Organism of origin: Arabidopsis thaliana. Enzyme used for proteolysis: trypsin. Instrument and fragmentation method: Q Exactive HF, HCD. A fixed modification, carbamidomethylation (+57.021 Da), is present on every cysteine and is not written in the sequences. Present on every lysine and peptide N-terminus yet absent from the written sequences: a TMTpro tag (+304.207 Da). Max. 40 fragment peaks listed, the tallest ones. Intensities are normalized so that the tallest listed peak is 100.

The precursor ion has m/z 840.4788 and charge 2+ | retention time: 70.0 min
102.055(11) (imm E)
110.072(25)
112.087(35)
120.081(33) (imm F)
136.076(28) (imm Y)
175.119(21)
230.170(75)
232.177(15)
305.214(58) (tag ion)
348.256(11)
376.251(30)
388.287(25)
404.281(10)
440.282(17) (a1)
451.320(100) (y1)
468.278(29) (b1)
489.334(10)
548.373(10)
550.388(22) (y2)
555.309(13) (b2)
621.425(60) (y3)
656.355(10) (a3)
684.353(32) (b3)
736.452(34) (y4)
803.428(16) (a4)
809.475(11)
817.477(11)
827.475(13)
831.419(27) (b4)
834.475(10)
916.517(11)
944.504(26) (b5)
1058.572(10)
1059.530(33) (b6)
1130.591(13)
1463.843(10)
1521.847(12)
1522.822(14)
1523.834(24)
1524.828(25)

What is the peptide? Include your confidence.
{"YSEFLN[Deamidated]AVK": 0.99}

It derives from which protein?
ATP-dependent zinc metalloprotease FTSH 5, chloroplastic (FTSH5, Q9FH02), residues 126 to 134 (not unique: other genes encoding it, 5).

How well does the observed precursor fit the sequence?
Computed m/z 840.4786, giving +0.2 ppm error.

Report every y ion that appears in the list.
y1, y2, y3 and y4.